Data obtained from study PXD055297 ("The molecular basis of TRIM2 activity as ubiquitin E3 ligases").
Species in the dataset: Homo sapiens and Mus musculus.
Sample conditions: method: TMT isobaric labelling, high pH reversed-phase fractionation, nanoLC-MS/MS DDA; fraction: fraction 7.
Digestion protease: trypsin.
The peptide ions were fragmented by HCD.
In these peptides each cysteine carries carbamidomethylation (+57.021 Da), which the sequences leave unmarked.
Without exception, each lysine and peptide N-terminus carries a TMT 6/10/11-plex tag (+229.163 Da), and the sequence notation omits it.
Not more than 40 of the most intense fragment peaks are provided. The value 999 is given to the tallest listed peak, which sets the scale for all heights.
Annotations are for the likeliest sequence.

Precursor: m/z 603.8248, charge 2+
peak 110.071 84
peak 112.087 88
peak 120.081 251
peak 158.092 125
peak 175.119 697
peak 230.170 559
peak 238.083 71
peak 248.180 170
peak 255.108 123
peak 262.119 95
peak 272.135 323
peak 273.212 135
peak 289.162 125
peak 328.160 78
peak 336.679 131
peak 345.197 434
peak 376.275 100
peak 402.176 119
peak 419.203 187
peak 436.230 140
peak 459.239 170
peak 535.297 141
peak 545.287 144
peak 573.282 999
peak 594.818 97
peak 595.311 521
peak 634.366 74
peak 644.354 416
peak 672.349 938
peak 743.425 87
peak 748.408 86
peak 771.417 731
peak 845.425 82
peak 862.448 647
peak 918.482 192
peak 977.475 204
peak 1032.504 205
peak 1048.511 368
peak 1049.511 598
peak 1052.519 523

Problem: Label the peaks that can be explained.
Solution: {"y1 +R": 175.119, "y2 +N": 289.162, "y3 +F": 436.230, "y4 +V": 535.297, "y5 +V": 634.366, "y6 +N": 748.408, "y7 +N": 862.448, "b1 +D": 345.197, "b2 +N": 459.239, "b3 +N": 573.282, "b4 +V": 672.349, "b5 +V": 771.417, "b6 +F": 918.482, "y1-NH3": 158.092, "y2-NH3": 272.135, "y3-NH3": 419.203, "y7-NH3": 845.425, "a3": 545.287, "a4": 644.354, "a5": 743.425, "parent-H2O++": 594.818, "parent-NH3++": 595.311, "int. FN": 262.119, "int. NNV": 328.160, "immonium R-NH3": 112.087, "immonium F": 120.081, "whole tag": 230.170}

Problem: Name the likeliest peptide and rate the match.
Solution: DNNVVFNR, near certain, 99%

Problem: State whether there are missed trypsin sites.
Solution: Count: 0.

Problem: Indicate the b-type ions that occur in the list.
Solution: b1, b2, b3, b4, b5 and b6.

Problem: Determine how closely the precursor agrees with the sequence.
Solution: The calculated m/z comes out at 603.8251, for an error of -0.4 ppm.